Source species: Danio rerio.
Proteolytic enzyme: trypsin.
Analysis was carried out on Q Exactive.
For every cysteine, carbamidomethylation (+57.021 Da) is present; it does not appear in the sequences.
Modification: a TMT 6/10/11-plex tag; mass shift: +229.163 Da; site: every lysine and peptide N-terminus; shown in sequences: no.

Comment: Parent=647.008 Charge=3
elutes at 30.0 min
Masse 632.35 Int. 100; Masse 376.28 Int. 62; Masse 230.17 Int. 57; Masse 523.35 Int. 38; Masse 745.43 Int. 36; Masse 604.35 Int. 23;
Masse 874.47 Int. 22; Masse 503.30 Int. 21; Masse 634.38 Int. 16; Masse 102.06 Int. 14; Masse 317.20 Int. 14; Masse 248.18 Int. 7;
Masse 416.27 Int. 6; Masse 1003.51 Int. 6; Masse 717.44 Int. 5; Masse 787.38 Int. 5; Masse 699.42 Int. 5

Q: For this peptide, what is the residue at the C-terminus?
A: K = lysine.

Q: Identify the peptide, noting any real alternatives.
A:
1. SVSEIEENGNQFK (confidence 99%)

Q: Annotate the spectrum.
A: E immonium = 102.06, intact tag = 230.17, b1 = 317.20, y1 = 376.28, b2 = 416.27, b3 = 503.30, y2 = 523.35, a4 = 604.35, b4 = 632.35, y3-NH3 = 634.38, a5 = 717.44, b5 = 745.43, b6 = 874.47, b7 = 1003.51